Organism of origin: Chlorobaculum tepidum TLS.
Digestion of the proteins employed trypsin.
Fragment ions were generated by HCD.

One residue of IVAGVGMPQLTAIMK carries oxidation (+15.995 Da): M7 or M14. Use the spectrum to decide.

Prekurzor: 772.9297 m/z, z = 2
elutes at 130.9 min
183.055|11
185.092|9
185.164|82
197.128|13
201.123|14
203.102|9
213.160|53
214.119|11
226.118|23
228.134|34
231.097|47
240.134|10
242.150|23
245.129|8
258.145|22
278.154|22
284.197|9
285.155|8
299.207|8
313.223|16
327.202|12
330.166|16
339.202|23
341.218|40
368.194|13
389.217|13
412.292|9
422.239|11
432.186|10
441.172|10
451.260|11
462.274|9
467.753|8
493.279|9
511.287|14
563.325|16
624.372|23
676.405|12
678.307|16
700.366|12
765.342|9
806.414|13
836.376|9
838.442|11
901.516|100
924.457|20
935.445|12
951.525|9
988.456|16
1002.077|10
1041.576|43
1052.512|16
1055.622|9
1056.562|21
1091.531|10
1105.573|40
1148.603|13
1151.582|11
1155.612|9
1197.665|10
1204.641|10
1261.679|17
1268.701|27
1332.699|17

The location is M7: IVAGVGM(ox)PQLTAIMK. It is M7, and not M14, that fits y2 at 278.154, y5 at 563.325 and y8 at 901.516.

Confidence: very high
Explained peaks:
y8: 901.516
a2: 185.164
b2: 213.160
y10-CH4SO: 1041.576
b4: 341.218
y10: 1105.573
internal-VAG: 228.134
y13-CH4SO: 1268.701
internal-PQL: 339.202
internal-PQLTAI: 624.372
y2: 278.154
y13: 1332.699
y5: 563.325
a4: 313.223
internal-PQLTA: 511.287
internal-VAGV: 327.202
y6: 676.405
internal-GVG: 214.119
y8^2: 451.260
y11: 1204.641
y12-CH4SO: 1197.665
b3: 284.197
y4: 462.274
internal-AGVG: 285.155